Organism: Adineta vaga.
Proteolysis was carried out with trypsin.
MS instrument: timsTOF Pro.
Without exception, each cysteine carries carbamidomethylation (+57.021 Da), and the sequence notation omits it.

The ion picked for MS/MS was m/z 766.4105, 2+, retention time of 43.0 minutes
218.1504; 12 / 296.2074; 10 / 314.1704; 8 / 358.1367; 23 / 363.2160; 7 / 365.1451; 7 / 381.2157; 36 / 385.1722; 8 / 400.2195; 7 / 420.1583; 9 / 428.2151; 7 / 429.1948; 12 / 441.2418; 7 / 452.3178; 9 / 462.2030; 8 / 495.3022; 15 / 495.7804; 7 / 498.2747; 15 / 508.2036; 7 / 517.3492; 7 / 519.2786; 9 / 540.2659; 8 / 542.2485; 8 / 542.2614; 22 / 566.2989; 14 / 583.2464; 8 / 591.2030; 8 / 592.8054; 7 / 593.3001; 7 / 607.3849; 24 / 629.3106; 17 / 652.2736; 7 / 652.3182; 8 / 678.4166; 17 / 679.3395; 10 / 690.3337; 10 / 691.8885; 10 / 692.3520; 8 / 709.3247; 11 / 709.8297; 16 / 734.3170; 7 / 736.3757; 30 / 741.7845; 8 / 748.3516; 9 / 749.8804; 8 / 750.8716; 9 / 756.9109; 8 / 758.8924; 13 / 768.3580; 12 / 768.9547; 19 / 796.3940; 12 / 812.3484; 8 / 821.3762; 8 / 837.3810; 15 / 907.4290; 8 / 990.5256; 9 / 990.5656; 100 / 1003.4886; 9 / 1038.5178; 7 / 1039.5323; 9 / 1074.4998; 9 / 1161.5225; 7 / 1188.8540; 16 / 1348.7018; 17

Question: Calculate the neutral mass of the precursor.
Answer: The expression (m/z − 1.00728) × 2 evaluates to 1530.806 Da.

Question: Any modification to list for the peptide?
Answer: No, none to report.

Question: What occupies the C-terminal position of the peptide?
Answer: It is lysine (K).

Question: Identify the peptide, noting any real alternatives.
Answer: AIENNPQSAILYAK
Confidence: very strong

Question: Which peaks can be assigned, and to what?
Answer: {"y2": 218.15, "y3": 381.22, "y5": 607.38, "y6": 678.42, "y9": 990.57, "y9 2+": 495.78, "b3": 314.17, "b4": 428.22, "b5": 542.26, "b10": 1038.52, "b8-NH3": 837.38, "b9-H2O": 907.43, "a4": 400.22, "int(ENN)": 358.14}